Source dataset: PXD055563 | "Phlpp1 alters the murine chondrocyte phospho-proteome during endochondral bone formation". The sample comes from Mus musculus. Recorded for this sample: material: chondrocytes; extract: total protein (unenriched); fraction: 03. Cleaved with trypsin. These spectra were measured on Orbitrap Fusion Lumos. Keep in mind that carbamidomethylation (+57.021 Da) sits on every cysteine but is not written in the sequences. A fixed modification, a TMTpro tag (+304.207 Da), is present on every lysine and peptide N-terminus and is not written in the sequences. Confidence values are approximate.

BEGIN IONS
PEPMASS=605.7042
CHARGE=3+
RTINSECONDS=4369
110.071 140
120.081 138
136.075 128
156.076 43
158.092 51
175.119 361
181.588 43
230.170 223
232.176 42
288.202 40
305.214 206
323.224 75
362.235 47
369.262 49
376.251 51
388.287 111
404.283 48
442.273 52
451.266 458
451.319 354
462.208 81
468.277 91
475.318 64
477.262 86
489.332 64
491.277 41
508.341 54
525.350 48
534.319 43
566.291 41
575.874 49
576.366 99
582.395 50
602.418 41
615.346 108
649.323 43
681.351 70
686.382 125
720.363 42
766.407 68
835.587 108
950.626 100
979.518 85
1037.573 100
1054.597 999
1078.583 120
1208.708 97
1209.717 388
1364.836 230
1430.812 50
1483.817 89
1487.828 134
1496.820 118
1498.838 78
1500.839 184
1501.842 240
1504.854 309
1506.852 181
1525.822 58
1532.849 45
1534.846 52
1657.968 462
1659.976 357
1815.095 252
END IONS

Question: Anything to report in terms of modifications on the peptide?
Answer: No modifications to list.

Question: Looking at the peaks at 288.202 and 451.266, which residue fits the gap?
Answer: Observed 163.064, residue mass 163.063, matched to tyrosine (Y).

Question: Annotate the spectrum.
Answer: 451.266 y3, 175.119 y1, 1815.095 precursor, 1364.836 b7, 305.214 tag ion, 136.075 imm(Y), 1078.583 y9, 950.626 b3, 979.518 y8, 766.407 y6, 158.092 y1-NH3, 575.874 b5^2, 369.262 b1^2, 525.350 b4^2, 566.291 y4, 288.202 y2

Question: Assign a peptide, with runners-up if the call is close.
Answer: KVNVTVDYIR (very high, 99%)

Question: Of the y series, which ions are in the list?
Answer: y1, y2, y3, y4, y6, y8 and y9.